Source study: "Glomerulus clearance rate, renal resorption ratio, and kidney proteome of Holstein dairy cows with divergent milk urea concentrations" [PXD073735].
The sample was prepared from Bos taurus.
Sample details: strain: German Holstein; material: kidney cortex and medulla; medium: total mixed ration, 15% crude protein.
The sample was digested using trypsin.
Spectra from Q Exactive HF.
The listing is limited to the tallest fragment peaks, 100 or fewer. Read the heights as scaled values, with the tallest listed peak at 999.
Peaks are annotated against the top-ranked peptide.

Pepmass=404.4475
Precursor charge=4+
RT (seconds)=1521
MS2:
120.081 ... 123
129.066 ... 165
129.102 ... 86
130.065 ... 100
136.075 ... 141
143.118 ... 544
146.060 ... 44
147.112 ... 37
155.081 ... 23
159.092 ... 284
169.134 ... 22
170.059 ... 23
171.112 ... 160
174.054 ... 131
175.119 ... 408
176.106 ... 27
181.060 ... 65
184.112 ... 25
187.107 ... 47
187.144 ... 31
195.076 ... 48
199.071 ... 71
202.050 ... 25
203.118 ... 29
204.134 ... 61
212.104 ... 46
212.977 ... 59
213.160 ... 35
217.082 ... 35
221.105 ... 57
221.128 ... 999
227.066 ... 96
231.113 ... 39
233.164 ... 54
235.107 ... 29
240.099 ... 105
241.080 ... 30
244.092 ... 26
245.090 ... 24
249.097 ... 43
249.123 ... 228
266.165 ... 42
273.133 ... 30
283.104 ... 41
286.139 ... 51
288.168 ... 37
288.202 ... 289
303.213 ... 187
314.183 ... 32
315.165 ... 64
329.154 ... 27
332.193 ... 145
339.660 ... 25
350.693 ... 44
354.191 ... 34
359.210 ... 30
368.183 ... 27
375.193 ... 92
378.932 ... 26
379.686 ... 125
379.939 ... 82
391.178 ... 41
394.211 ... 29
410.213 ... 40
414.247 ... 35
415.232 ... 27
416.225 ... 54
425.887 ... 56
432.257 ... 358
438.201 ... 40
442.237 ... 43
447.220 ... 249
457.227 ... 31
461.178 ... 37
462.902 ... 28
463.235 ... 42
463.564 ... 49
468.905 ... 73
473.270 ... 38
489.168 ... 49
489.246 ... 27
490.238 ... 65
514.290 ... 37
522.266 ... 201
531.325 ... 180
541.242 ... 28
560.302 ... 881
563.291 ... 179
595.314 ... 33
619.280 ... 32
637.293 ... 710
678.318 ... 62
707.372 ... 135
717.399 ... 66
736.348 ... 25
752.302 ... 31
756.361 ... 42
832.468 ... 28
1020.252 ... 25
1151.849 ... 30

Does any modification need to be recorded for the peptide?
Yes. Present: oxidation on M5.

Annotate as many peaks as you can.
y1 +R at 175.119 | y2 +K at 303.213 | y3 +E at 432.257 | y4 +V at 531.325 | y4++ at 266.165 | y5 +W at 717.399 | y5++ at 359.210 | y6++ +N at 416.225 | y9+++ +HM[Oxidation]I at 410.213 | y3-H2O at 414.247 | y3-NH3 at 415.232 | y4-NH3 at 514.290 | y5-NH3++ at 350.693 | b2-H2O at 240.099 | b2-NH3 at 241.080 | imm(W) at 159.092

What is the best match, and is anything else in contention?
EQEHM[Oxidation]INWVEKR - almost certain
Further peaks fit a co-eluting peptide: TFIDQGK (2+), giving y1 at 147.112 | y2 at 204.134 | b2 at 249.123 | y3 at 332.193 | y4 at 447.220 | y5 at 560.302 | y6 at 707.372